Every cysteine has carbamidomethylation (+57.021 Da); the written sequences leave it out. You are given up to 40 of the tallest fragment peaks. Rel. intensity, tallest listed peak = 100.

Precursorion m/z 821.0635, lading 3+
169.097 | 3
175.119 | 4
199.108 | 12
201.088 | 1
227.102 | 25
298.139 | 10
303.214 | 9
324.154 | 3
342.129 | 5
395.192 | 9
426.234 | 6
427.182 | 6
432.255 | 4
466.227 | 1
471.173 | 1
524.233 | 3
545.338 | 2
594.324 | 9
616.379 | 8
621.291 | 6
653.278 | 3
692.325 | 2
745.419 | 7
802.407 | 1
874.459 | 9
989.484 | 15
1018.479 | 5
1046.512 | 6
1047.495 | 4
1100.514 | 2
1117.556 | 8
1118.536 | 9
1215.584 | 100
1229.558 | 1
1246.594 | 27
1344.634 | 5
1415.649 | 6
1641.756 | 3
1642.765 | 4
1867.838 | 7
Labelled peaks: int(AP) 169.10; y1 175.12; int(PE-CO) 199.11; int(EA) 201.09; int(PE) 227.10; int(APE) 298.14; y2 303.21; int(PEP) 324.15; int(PED) 342.13; int(APEP) 395.19; b4 426.23; int(EPEA) 427.18; y3 432.26; int(EPED) 471.17; int(PEPEA) 524.23; y4 545.34; b6 594.32; y5 616.38; int(PEPAPE) 621.29; int(PEPEAE) 653.28; y6 745.42; b8-H2O 802.41; y7 874.46; y8 989.48; y18^2+ 1018.48; b10 1046.51; b11-NH3 1100.51; b11 1117.56; y9 1118.54; y10 1215.58; b12-NH3 1229.56; b12 1246.59; y11 1344.63; y12 1415.65; y14 1641.76; y14 isotope 1642.77; y16 1867.84
Sequence: KAPEPAPEPEAEPEDEEALEKR (confident, 99%)
Formula: C105H165N27O41
Species: Verticillium dahliae
Order not shown by the fragments: K1-E4, P5-A6, P7-E8, P9-E10

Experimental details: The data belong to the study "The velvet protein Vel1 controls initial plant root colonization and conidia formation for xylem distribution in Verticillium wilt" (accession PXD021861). Origin (species): Verticillium dahliae JR2. Sample conditions: strain: JR2; material: mycelium; medium: potato dextrose medium; time: 72 h growth; extract: GFP-Trap affinity pull-down. Digest: trypsin. MS/MS acquired on Q Exactive HF. Charge deconvolution was applied to those fragments whose charge was readable.